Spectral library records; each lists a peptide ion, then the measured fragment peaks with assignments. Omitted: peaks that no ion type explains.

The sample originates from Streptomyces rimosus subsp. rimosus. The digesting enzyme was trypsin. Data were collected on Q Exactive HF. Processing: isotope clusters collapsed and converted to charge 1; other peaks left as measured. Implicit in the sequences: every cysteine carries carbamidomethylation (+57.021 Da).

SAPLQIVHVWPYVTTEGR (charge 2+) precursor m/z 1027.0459
336.2040[3] (int VHV)
339.2055[45] (int PLQ)
351.2030[3] (b4-H2O)
369.2155[5] (b4)
452.2901[15] (int PLQI)
479.2610[10] (b5-H2O)
497.2739[11] (b5)
551.3593[9] (int PLQIV)
563.2802[7] (y5)
592.3457[14] (b6-H2O)
610.3594[11] (b6)
662.3498[2] (y6)
672.8409[4] (y11²⁺)
688.4144[6] (int PLQIVH)
691.4170[7] (b7-H2O)
818.4921[8] (a8)
825.4133[2] (y7)
828.4764[3] (b8-H2O)
846.4840[22] (b8)
905.4385[2] (y8-NH3)
917.5568[6] (a9)
922.4647[53] (y8)
927.5423[2] (b9-H2O)
945.5560[28] (b9)
1090.5255[5] (y9-H2O)
1108.5444[100] (y9)
1131.6360[11] (b10)
1207.6132[48] (y10)
1344.6720[94] (y11)
1426.7009[2] (y12-NH3)
1443.7388[62] (y12)
1556.8225[30] (y13)
1667.8616[7] (y14-NH3)
1684.8804[10] (y14)
1895.0225[44] (y16)
1966.0511[3] (y17)
2053.0876[98] (p)
Est. probability: 0.99